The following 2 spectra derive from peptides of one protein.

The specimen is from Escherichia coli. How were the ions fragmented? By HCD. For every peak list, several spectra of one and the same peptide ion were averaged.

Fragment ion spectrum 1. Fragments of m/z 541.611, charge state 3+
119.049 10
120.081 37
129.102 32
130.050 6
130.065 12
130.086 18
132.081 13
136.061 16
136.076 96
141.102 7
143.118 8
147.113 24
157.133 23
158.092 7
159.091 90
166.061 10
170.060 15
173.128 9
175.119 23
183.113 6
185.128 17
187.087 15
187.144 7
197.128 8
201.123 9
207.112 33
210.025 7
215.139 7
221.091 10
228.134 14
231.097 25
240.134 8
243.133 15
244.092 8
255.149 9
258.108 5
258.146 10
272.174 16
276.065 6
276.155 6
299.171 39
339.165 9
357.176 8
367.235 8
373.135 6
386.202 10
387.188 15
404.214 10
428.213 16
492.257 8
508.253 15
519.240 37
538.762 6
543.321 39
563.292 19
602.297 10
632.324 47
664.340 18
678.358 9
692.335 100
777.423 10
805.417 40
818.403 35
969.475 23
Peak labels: y1 (147.11), y2 (276.16), y3 (404.21), y4 (519.24), y5 (632.32), y6 (818.40), b4 (492.26), b5 (563.29), b6 (692.34), b7 (805.42), y1-H2O (129.10), y1-NH3 (130.09), y2-H2O (258.15), y3-H2O (386.20), y3-NH3 (387.19), a6 (664.34), a7 (777.42), internal EI-CO (215.14), internal EI (243.13), internal DQ (244.09), internal QE (258.11), internal LDQ (357.18), internal DQE (373.14), imm Y (136.08), imm W (159.09)
Candidate: TRAYAEIWLDQEK
P(correct): 0.99

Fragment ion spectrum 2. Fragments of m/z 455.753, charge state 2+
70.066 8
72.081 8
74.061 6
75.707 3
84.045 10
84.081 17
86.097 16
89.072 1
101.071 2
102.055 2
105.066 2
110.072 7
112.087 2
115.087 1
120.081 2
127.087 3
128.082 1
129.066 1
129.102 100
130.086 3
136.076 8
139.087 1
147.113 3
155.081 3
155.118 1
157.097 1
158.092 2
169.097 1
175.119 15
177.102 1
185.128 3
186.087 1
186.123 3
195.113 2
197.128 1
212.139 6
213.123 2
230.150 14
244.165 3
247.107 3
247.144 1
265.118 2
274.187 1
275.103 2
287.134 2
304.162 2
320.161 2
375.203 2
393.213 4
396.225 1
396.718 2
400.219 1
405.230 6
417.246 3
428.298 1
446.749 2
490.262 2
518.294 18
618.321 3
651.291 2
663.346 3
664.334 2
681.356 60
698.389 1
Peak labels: y1 (175.12), y2 (304.16), y3 (417.25), y4 (518.29), y5 (681.36), y6^2+ (405.23), b2 (230.15), b3 (393.21), y1-NH3 (158.09), y2-NH3 (287.13), y3-NH3 (400.22), y5-H2O (663.35), y5-NH3 (664.33), y6-H2O^2+ (396.23), y6-NH3^2+ (396.72), b2-H2O (212.14), b2-NH3 (213.12), b3-H2O (375.20), a1 (74.06), precursor-H2O^2+ (446.75), internal YT-H2O (247.11), internal YT (265.12), imm E-H2O (84.05), imm K-NH3 (84.08), imm L/I (86.10), imm E (102.06), imm R-NH3 (112.09), imm Y (136.08)
Candidate: TKYTLER
P(correct): 0.99

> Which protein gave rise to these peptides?
Sulfite reductase [NADPH] hemoprotein beta-component (cysI, P17846).

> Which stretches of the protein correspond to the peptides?
TRAYAEIWLDQEK (185-197), TKYTLER (307-313).

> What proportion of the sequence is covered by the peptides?
Residue count: 20 covered of 570 total (4%).